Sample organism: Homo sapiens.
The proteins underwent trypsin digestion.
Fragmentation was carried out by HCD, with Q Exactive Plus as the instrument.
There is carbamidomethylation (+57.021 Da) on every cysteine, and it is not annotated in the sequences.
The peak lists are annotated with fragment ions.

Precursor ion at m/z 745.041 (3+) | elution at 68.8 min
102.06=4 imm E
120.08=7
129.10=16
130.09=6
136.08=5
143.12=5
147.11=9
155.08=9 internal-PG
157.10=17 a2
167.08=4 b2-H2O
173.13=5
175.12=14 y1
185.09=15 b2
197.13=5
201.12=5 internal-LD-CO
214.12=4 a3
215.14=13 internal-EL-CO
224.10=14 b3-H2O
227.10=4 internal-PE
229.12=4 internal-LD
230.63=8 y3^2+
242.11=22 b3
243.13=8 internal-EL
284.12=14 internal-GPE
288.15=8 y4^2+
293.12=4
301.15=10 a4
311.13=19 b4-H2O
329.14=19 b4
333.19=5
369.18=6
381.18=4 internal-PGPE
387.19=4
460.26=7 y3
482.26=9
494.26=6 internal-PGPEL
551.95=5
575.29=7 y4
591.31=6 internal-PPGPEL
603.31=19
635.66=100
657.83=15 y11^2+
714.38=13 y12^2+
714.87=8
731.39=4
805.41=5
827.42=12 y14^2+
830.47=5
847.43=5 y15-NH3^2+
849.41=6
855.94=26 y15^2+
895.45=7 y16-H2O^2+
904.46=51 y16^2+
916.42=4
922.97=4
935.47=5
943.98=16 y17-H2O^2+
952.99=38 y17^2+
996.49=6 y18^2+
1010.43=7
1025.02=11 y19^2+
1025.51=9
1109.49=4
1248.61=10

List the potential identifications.
SPGSPPGPELPIETALDDRER (high, 99%)

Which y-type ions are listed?
y1, y3, y4, y11, y12, y14, y15, y16, y17, y18 and y19.

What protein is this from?
Partitioning defective 3 homolog (PARD3, Q8TEW0), residues 692 to 712.

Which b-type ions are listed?
b2, b3 and b4.